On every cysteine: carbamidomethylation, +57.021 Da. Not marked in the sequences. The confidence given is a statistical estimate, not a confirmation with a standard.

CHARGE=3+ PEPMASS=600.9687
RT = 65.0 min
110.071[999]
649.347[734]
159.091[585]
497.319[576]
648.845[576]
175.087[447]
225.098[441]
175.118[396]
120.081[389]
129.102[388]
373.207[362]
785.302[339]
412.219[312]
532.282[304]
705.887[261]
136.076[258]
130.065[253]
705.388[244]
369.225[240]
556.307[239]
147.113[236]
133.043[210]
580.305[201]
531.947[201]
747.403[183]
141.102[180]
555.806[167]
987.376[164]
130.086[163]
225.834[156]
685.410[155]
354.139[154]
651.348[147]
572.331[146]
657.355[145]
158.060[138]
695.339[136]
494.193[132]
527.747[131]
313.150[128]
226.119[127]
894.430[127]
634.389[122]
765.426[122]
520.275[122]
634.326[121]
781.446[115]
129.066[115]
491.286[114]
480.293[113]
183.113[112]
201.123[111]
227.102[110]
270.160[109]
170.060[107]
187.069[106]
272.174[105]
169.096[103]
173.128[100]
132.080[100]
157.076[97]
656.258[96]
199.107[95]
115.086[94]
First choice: SPQVPAAQQM(ox)LNFPEK
Probability: 0.99
Calculated mass: 1799.8876 Da; Precursor error: -1.9 ppm; Species: Homo sapiens; Residues the ladder does not order: S1-Q3, P5-A6, P14-E15
Interpreted peaks:
110.071[999] none
649.347[734] none
159.091[585] none
497.319[576] none
648.845[576] none
175.087[447] none
225.098[441] none
175.118[396] none
120.081[389] immonium F
129.102[388] y1-H2O
373.207[362] y3
785.302[339] none
412.219[312] b4
532.282[304] none
705.887[261] none
136.076[258] none
130.065[253] none
705.388[244] none
369.225[240] none
556.307[239] none
147.113[236] y1
133.043[210] none
580.305[201] b6
531.947[201] none
747.403[183] y6
141.102[180] none
555.806[167] none
987.376[164] none
130.086[163] y1-NH3
225.834[156] none
685.410[155] none
354.139[154] none
651.348[147] b7
572.331[146] none
657.355[145] none
158.060[138] none
695.339[136] y12++
494.193[132] none
527.747[131] none
313.150[128] b3
226.119[127] none
894.430[127] y7
634.389[122] none
765.426[122] none
520.275[122] y4
634.326[121] y5
781.446[115] none
129.066[115] none
491.286[114] none
480.293[113] none
183.113[112] none
201.123[111] none
227.102[110] none
270.160[109] none
170.060[107] none
187.069[106] none
272.174[105] none
169.096[103] none
173.128[100] none
132.080[100] none
157.076[97] none
656.258[96] none
199.107[95] none
115.086[94] none

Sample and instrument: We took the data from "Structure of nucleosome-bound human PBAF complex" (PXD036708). This sample is of Homo sapiens origin. Experimental condition: strain: Expi293F; material: purified recombinant PBAF complex bound to acetylated nucleosome; treatment: DSS cross-linking with ADP-BeF3. For digestion, trypsin was used. Spectra were recorded on Q Exactive using HCD fragmentation.